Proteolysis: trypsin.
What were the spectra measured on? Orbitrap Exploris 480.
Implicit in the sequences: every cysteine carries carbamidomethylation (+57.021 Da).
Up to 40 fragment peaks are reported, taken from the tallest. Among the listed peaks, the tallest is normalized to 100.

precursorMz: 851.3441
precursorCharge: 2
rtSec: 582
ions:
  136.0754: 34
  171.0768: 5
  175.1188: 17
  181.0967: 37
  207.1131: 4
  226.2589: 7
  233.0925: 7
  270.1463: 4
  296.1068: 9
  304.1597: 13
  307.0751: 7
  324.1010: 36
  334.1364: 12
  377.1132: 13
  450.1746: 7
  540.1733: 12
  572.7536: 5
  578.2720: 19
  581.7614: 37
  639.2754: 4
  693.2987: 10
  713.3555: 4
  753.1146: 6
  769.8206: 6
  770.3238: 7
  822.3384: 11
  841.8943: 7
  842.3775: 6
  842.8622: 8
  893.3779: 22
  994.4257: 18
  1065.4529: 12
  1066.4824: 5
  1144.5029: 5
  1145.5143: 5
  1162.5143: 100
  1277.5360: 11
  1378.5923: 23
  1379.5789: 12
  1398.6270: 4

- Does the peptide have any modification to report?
  No, none.

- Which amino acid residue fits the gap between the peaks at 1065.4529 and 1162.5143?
  The observed gap, 97.0614, agrees with the residue mass of proline (P), 97.0528.

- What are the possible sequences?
  * YCTDPATAEDKCDR (secure, 99%)

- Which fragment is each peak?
  136.0754 [imm Y], 175.1188 [y1], 270.1463 [PAT internal], 296.1068 [a2], 324.1010 [b2], 377.1132 [CTD internal], 450.1746 [y3], 540.1733 [b4], 572.7536 [y10-H2O(2+)], 578.2720 [y4], 581.7614 [y10(2+)], 639.2754 [y11(2+)], 693.2987 [y5], 769.8206 [y13(2+)], 770.3238 [y13(2+) M+1], 822.3384 [y6], 893.3779 [y7], 994.4257 [y8], 1065.4529 [y9], 1144.5029 [y10-H2O], 1145.5143 [y10-H2O M+1], 1162.5143 [y10], 1277.5360 [y11], 1378.5923 [y12]

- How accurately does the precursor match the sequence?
  The theoretical m/z is 851.3458, which gives an error of -2.0 ppm.